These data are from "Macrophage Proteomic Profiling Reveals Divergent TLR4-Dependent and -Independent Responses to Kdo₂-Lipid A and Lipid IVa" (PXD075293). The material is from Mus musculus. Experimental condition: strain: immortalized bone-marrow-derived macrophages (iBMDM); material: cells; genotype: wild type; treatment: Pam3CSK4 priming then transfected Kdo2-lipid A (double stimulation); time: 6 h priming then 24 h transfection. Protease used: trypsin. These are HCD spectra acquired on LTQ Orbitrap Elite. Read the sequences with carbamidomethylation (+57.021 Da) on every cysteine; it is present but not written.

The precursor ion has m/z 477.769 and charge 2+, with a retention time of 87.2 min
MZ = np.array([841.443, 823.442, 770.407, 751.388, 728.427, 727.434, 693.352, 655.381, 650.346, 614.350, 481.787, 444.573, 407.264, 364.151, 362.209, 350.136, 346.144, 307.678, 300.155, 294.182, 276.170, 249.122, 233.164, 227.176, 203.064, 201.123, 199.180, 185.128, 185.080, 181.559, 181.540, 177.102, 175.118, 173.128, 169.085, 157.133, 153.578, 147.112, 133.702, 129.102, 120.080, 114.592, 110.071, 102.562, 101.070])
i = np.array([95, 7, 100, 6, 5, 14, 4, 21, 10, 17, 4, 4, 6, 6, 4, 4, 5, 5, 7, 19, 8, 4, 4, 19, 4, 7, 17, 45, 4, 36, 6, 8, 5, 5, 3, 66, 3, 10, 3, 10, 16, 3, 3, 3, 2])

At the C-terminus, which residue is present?
Lysine, K.

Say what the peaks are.
147.112 (y1 +K), 294.182 (y2 +F), 407.264 (y3 +L), 655.381 (y5 +TF), 770.407 (y6 +D), 841.443 (y7 +A), 185.128 (b2 +IA), 300.155 (b3 +D), 129.102 (y1-H2O), 276.170 (y2-H2O), 157.133 (a2), 249.122 (internal TF), 362.209 (internal TFL), 364.151 (internal DTF), 120.080 (immonium F)

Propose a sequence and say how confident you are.
IADTFLFK
Estimated probability: 99%

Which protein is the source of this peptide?
Isopentenyl-diphosphate Delta-isomerase 1 (Idi1, P58044), residues 200 to 207.